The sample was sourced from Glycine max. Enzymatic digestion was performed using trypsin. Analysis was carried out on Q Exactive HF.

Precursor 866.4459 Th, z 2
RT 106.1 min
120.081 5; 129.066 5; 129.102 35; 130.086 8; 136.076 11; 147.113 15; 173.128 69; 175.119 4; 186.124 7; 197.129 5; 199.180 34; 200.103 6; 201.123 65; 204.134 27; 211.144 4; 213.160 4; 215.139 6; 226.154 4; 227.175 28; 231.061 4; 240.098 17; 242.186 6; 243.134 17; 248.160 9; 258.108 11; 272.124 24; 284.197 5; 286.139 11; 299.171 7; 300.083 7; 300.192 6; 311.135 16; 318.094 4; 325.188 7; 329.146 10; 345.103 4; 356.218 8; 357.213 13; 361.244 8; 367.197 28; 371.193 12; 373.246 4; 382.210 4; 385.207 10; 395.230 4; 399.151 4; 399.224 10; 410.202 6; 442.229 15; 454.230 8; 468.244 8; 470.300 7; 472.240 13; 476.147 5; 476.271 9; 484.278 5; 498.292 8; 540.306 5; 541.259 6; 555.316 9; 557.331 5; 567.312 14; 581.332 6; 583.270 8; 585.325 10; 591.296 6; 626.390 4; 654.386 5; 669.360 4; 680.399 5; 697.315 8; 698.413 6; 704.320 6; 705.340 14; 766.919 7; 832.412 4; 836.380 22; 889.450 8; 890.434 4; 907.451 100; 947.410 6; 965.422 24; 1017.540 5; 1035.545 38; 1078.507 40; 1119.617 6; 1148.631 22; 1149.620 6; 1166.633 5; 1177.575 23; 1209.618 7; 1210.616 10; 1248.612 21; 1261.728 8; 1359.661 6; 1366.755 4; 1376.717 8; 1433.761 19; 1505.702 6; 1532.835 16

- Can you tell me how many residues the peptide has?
  15 residues.

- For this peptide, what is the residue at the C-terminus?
  Lysine, written K.

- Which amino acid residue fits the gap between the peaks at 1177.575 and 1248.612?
  It works out to 71.037, which fits alanine (A) (residue mass 71.037).

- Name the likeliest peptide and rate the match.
  ILEQAVLEMNDDLTK (almost certain, 99%)

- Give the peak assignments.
  y1-H2O: 129.102
y1-NH3: 130.086
y1: 147.113
a2: 199.180
b2: 227.175
y2: 248.160
AVL internal: 284.197
QAV internal: 299.171
EQA-H2O internal: 311.135
EQA internal: 329.146
NDD internal: 345.103
b3: 356.218
y3: 361.244
LEQ internal: 371.193
LEQA internal: 442.229
MNDD internal: 476.147
y4: 476.271
b4: 484.278
b5: 555.316
y5: 591.296
a6: 626.390
b6: 654.386
y6: 705.340
y7: 836.380
y8-H2O: 947.410
y8: 965.422
y9: 1078.507
y10: 1177.575
y11: 1248.612
y13: 1505.702
Probably mixed in: TVVGDLLKPLNSEYGK (2+), giving b2 201.123, y2 204.134, b3 300.192, b4 357.213, y3 367.197, b5 472.240, y5 583.270, b6 585.325, y6 697.315, y8 907.451, y9 1035.545, y10 1148.631, b13 1366.755, y13 1433.761, y14 1532.835